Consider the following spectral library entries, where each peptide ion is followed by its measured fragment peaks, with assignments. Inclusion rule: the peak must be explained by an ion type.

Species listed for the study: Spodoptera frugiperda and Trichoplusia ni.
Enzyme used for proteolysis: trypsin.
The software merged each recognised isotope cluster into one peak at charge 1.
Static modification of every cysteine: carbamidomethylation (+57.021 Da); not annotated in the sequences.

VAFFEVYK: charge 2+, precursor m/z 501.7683
(120.081;100) "immonium F"
(129.102;26) "y1-H2O+"
(130.086;14) "y1-NH3+"
(136.076;18) "immonium Y"
(143.118;75) "a2+"
(147.113;28) "y1+"
(171.113;40) "b2+"
(191.118;9) "int AF-CO"
(201.124;8) "int EV-CO"
(219.113;9) "int AF"
(229.118;6) "int EV"
(249.124;5) "int FE-CO"
(267.149;24) "int FF-CO"
(277.118;28) "int FE"
(292.166;6) "y2-H2O+"
(295.144;25) "int FF"
(310.176;45) "y2+"
(366.180;7) "int AFF"
(376.187;16) "int FEV"
(409.245;18) "y3+"
(424.186;34) "int FFE"
(520.275;6) "y4-H2O+"
(523.254;8) "int FFEV"
(538.288;15) "y4+"
(685.356;25) "y5+"
(832.423;28) "y6+"
(903.458;20) "y7+"
Probability: 99%

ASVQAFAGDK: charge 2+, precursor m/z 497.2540
(120.081;42) "immonium F"
(129.066;9) "int AG"
(129.102;100) "y1-H2O+"
(130.086;26) "y1-NH3+"
(131.082;23) "a2+"
(141.066;8) "b2-H2O+"
(147.113;41) "y1+"
(159.077;25) "b2+"
(159.113;30) "int SV-CO"
(169.097;6) "int SV-H2O"
(187.108;9) "int SV"
(191.118;8) "int AF-CO"
(200.103;9) "int QA"
(219.113;12) "int AF"
(228.134;18) "int VQ"
(240.134;24) "b3-H2O+"
(262.140;14) "y2+"
(299.171;6) "int VQA"
(319.161;36) "y3+"
(347.171;7) "int QAF"
(390.198;38) "y4+"
(391.161;6) "int FAGD"
(537.269;44) "y5+"
(608.304;66) "y6+"
(718.350;26) "y7-H2O+"
(719.337;47) "y7-NH3+"
(736.363;29) "y7+"
(835.430;11) "y8+"
Probability: 99%

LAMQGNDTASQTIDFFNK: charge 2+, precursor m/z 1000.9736
(120.081;56) "immonium F"
(129.102;90) "y1-H2O+"
(130.086;23) "y1-NH3+"
(147.113;49) "y1+"
(157.134;36) "a2+"
(175.090;17) "int AM-CO"
(185.128;95) "b2+"
(186.088;14) "int QG"
(197.128;9) "int TI-H2O"
(203.085;16) "int AM"
(215.139;19) "int TI"
(216.098;14) "int SQ"
(244.129;24) "y2-NH3+"
(260.106;78) "int MQ"
(261.156;99) "y2+"
(263.102;19) "int DF"
(300.129;10) "int QGN"
(316.172;14) "b3+"
(330.167;12) "int TID"
(391.198;12) "y3-NH3+"
(408.225;78) "y3+"
(415.156;19) "int QGND"
(555.293;91) "y4+"
(670.319;100) "y5+"
(783.407;37) "y6+"
(884.453;32) "y7+"
(995.485;17) "y8-NH3+"
(1012.518;13) "y8+"
(1099.541;71) "y9+"
(1170.579;48) "y10+"
(1271.623;19) "y11+"
(1386.655;18) "y12+"
(1500.695;11) "y13+"
(1540.696;15) "y14-NH3+"
(1557.720;51) "y14+"
Probability: 99%